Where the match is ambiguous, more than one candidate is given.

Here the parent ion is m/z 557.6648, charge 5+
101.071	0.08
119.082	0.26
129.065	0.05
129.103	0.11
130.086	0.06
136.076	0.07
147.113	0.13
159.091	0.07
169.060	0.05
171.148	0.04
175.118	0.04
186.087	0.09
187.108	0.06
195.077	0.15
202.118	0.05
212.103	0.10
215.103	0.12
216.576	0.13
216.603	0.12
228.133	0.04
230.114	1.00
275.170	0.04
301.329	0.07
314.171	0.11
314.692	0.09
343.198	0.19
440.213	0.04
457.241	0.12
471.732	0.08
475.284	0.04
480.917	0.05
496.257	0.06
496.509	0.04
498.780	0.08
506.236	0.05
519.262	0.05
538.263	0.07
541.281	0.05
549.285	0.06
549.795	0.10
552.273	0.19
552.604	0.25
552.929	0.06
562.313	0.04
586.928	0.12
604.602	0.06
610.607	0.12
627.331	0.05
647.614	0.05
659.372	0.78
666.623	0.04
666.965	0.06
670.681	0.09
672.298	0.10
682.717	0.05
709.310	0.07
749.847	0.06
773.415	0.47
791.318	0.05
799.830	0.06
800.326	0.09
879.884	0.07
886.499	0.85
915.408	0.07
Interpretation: VDVVGATQGQAGSCSRGPGDGGSRDHWK
Confidence: 0.90
Modified residues: none | Formula: C113H178N40O41S | Theoretical neutral mass: 2783.2794 Da | Precursor error: +3.0 ppm | Organism: Mus musculus | Order not fixed by the main ion series: V1-D2, V4-Q8, G9-Q10, G12-D20, G21-W27
Fragment matches:
mz,ion
147.113,y1 +K
471.732,y8++
879.884,y17++
586.928,y17+++
915.408,y18++ +A
610.607,y18+++
672.298,y20+++ +GQ
215.103,b2 +VD
314.171,b3 +V
129.103,y1-H2O
130.086,y1-NH3
187.108,a2
101.071,Q immonium
159.091,W immonium

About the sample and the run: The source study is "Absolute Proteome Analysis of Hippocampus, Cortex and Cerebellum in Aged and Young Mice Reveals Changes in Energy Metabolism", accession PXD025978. Organism of origin: Mus musculus. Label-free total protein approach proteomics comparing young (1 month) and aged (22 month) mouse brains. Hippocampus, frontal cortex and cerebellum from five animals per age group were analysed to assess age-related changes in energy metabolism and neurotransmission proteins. Sample details: strain: C57BL/10J; extract: SDS lysate, MED FASP LysC and trypsin digest. Protein digestion was performed with trypsin. The instrument in this experiment was Q Exactive HF; ions were fragmented by HCD.